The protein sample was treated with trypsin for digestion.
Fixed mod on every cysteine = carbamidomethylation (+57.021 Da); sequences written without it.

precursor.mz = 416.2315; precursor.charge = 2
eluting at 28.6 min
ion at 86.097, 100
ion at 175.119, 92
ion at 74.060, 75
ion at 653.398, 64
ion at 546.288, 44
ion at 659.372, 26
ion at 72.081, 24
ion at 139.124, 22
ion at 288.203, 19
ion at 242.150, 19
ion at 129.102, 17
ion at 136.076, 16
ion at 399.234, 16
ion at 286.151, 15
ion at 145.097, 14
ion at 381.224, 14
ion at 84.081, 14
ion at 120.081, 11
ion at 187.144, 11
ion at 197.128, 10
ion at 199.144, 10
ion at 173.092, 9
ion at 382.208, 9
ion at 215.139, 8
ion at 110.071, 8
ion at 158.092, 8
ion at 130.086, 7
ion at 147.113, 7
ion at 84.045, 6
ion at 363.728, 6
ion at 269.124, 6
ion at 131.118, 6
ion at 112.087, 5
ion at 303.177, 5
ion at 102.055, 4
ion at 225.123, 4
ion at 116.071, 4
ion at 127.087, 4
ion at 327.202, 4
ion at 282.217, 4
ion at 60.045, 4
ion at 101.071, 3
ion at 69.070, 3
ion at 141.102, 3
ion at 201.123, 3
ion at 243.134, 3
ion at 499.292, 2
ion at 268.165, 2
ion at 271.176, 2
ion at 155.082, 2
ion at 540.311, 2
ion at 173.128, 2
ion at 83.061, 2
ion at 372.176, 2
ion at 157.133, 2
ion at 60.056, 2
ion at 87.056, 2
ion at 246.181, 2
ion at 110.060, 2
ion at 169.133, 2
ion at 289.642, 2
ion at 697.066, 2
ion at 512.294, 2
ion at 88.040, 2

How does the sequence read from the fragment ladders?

The precursor is at m/z 416.2315, its charge is 2+, and its neutral mass is 830.448 Da.

y series, read from the C-terminus, starting from water plus a proton (19.018):
y1 175.119: +156.101 = R
y2 288.203: +113.084 = L/I
y4 546.288: +258.085 = a mass that would fit E + E
y5 659.372: +113.084 = L/I
From the end of the y ladder to the whole peptide (MH+): 172.08 = a gap consistent with A + T

These singly charged ions give only part of the sequence: <gap 172.08>L<gap 258.085>LR. L is written for L/I.

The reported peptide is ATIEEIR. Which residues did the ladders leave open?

AT weighs 172.085, for the gap of 172.08.
EE weighs 258.085, for the gap of 258.085.
Total: 830.450 Da calculated, 830.448 Da from the precursor.

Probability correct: 0.90
Assignments: imm. L/I (86.097) | y1 (175.119) | imm. T (74.060) | y4 (546.288) | y5 (659.372) | y2 (288.203) | y3-H2O (399.234) | a2 (145.097) | internal-TI-CO (187.144) | internal-TI-H2O (197.128) | b2 (173.092) | internal-TI (215.139) | y1-NH3 (158.092) | imm. E-H2O (84.045) | imm. R-NH3 (112.087) | imm. E (102.055) | internal-IE-H2O (225.123) | internal-IE (243.134) | b3-H2O (268.165) | y2-NH3 (271.176) | b2-H2O (155.082) | internal-IEE (372.176)